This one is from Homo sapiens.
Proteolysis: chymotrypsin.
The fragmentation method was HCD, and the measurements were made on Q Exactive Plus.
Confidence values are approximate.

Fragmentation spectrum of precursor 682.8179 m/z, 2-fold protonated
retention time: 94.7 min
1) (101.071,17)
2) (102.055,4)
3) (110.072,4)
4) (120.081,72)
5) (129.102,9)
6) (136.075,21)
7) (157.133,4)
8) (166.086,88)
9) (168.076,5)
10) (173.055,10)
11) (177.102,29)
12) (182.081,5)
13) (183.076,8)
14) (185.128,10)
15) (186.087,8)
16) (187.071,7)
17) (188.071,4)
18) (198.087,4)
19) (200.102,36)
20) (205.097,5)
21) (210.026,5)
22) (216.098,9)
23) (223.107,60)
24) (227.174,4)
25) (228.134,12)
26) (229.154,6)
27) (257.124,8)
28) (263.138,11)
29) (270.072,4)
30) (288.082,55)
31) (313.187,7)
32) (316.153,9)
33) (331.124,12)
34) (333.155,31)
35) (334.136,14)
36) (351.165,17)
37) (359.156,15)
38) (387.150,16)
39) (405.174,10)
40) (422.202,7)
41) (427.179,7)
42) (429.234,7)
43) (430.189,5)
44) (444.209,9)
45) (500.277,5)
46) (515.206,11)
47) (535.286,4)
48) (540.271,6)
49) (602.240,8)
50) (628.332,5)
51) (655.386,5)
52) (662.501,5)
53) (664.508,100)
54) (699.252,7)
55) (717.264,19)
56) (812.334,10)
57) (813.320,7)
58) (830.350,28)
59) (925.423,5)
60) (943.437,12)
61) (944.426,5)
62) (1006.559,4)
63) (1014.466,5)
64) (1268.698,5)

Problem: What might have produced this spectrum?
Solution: DGDVQSDILAQGF (0.99)

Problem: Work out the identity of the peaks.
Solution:
* 166.09 = y1
* 120.08 = Imm-F
* 223.11 = y2
* 288.08 = b3
* 200.10 = int(AQ)
* 333.16 = y3-H2O
* 830.35 = b8
* 717.26 = b7
* 101.07 = Imm-Q
* 351.17 = y3
* 387.15 = b4
* 359.16 = a4
* 334.14 = y3-NH3
* 228.13 = int(VQ)
* 943.44 = b9
* 331.12 = int(QSD)
* 515.21 = b5
* 405.17 = y4-NH3
* 812.33 = b8-H2O
* 173.06 = b2
* 185.13 = int(LA)
* 444.21 = int(QSDI)
* 216.10 = int(QS)
* 257.12 = int(AQG)
* 602.24 = b6
* 186.09 = int(QG)
* 422.20 = y4
* 313.19 = int(LAQ)
* 429.23 = int(SDIL)
* 699.25 = b7-H2O
* 813.32 = b8-NH3
* 1014.47 = b10
* 430.19 = int(DVQS)
* 925.42 = b9-H2O
* 205.10 = y2-H2O
* 227.17 = int(IL)
* 198.09 = int(QS-H2O)
* 270.07 = b3-H2O
* 535.29 = y5
* 157.13 = int(LA-CO)

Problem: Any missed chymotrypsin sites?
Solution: The count is 1, after L9.